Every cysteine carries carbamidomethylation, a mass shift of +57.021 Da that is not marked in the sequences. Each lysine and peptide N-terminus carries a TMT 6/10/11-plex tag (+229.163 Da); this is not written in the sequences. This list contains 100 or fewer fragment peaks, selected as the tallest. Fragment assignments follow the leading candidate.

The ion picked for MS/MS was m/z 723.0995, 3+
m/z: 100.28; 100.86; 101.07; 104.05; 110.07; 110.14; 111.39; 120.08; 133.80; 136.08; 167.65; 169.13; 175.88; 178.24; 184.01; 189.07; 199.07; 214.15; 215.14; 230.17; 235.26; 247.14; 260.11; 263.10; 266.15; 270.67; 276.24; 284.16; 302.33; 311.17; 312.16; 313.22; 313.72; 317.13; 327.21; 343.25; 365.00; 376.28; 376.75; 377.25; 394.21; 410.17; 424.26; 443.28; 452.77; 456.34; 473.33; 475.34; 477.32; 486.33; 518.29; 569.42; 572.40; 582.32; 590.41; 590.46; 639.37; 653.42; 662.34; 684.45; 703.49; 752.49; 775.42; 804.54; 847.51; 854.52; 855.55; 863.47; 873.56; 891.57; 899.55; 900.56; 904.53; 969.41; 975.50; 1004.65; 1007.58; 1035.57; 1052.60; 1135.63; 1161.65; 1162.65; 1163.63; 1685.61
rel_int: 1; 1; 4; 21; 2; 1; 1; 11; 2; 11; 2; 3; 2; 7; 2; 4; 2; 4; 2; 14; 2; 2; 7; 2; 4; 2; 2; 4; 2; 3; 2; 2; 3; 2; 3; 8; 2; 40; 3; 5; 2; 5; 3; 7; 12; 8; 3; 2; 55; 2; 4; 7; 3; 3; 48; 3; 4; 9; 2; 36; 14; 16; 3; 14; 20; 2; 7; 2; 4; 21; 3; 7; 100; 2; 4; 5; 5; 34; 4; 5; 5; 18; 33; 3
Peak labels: imm. Q (101.07); imm. M (104.05); imm. Y (136.08); internal-GM (189.07); internal-TL (215.14); cleaved tag (230.17); internal-MQ (260.11); internal-GMQ (317.13); b(1) (343.25); y(1) (376.28); b(2) (456.34); y(2) (477.32); b(3) (569.42); y(3)-H2O (572.40); y(3) (590.41); b(4) (684.45); y(4) (703.49); y(5) (804.54); b(5) (847.51); y(6)-H2O (873.56); y(6) (891.57); b(6) (904.53); y(7) (1004.65); a(7) (1007.58); b(7) (1035.57); a(8) (1135.63); b(8) (1163.63)
Peptide call: IILDYGMQISTLLTK 99%
PTMs: only the fixed ones
Elemental formula: C94[13C]8H173N19[15N]2O27S
Calculated mass: 2166.2740 Da
Precursor error: +1.3 ppm
Cleavages seen: 14 of 14
Protein match: Pregnancy zone protein-like (PZP, A0ABI7YCX2)
Organism: Felis catus
Precursor neutral mass: 2166.277 Da
Termini: one end was not made by the enzyme
Order not shown by the fragments: none

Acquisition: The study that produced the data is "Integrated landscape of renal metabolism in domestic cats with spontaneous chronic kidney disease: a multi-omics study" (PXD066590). The sample under study is from Felis catus. The sample: material: kidney medulla. For digestion, trypsin was used. Note that the instrument was Orbitrap Fusion Lumos.